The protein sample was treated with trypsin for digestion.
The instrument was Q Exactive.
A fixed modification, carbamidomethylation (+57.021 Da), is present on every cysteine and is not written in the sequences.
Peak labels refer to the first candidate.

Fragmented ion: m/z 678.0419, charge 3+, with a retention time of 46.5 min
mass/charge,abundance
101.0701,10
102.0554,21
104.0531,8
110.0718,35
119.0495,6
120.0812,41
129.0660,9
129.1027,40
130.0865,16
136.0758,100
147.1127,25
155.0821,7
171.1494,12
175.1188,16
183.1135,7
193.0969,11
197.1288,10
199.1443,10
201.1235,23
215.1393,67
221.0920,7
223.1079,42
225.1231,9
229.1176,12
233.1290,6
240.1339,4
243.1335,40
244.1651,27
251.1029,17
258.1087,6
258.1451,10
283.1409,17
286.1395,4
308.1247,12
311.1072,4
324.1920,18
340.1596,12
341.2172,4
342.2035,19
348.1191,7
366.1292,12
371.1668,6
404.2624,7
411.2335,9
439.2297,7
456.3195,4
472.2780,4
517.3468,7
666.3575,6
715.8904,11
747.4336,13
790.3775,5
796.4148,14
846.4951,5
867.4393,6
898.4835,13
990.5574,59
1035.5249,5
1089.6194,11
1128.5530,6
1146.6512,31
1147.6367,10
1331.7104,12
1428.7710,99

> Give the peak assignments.
101.0701 = immonium Q, 102.0554 = a1, 136.0758 = immonium Y, 155.0821 = internal PG, 171.1494 = internal VV-CO, 175.1188 = y1, 183.1135 = internal VT-H2O, 199.1443 = internal VV, 201.1235 = internal VT, 215.1393 = a2, 225.1231 = b2-H2O, 243.1335 = b2, 283.1409 = internal PGQ, 324.1920 = b3-H2O, 340.1596 = internal PGQG, 342.2035 = b3, 404.2624 = y3, 439.2297 = internal PGQGV, 472.2780 = internal EITK, 517.3468 = y4, 666.3575 = y13++, 747.4336 = y6, 796.4148 = y15++, 846.4951 = y7, 990.5574 = y9, 1089.6194 = y10, 1146.6512 = y11, 1331.7104 = y13, 1428.7710 = y14

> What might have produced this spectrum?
{"EIVVYPGQGVGSVTEITKR": "near certain"}

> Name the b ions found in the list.
b2 and b3.

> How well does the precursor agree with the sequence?
m/z calculated: 678.0406. Resulting error: +1.9 ppm.

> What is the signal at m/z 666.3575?
mz=666.3575; ion=y13++; description=the last 13 residues (GQGVGSVTEITKR), charge 2+